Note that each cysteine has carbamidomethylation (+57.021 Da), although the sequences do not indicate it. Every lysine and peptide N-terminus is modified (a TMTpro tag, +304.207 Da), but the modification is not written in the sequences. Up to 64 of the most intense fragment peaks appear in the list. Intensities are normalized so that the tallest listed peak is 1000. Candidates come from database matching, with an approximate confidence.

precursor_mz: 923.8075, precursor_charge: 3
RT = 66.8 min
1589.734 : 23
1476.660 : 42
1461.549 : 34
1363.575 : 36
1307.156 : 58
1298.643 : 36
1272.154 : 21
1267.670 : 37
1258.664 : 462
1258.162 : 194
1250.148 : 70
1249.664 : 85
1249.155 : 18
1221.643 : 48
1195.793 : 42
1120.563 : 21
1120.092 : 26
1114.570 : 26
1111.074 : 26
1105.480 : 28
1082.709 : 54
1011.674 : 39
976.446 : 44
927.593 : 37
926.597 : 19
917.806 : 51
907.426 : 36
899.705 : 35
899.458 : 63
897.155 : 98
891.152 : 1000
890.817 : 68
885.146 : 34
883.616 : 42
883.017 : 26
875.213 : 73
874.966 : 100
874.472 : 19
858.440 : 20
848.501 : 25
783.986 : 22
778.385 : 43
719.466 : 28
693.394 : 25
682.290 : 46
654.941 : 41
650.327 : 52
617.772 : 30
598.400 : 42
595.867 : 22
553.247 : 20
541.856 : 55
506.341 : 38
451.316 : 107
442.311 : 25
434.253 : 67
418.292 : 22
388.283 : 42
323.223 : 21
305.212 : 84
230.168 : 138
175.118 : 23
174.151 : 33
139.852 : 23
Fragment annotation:
| m/z | ion |
|---|---|
| 451.316 | y1 |
| 883.616 | y2 |
| 442.311 | y2 2+ |
| 1011.674 | y3 |
| 506.341 | y3 2+ |
| 1082.709 | y4 |
| 541.856 | y4 2+ |
| 1195.793 | y5 |
| 598.400 | y5 2+ |
| 654.941 | y6 2+ |
| 719.466 | y7 2+ |
| 783.986 | y8 2+ |
| 848.501 | y9 2+ |
| 434.253 | b1 |
| 650.327 | b3 |
| 778.385 | b4 |
| 907.426 | b5 |
| 1461.549 | b9 |
| 883.017 | y10-H3PO4 2+ |
| 976.446 | b6-H3PO4 |
| 1105.480 | b7-H3PO4 |
| 1363.575 | b9-H3PO4 |
| 1476.660 | b10-H3PO4 |
| 1589.734 | b11-H3PO4 |
| 1111.074 | b14-H3PO4 2+ |
| 891.152 | p-H3PO4 3+ |
| 917.806 | p-H2O 3+ |
| 305.212 | whole tag |
Best hit: ESEQES[Phospho]EEEILAQKK
Match confidence: 99%
Elemental formula: C97[13C]21H197N22[15N]6O44P; Precursor mass error: -10.7 ppm; Share of listed intensity explained: 50%; Cleavages seen: 13 of 14; Source protein: HIRA-interacting protein 3 (HIRIP3, Q9BW71); Measured neutral mass: 2768.401 Da; Order not shown by the fragments: S2-E3

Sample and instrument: The study's record names Homo sapiens and Bos taurus. Proteolytic enzyme: trypsin. Note that the data were acquired on Orbitrap Ascend with HCD fragmentation.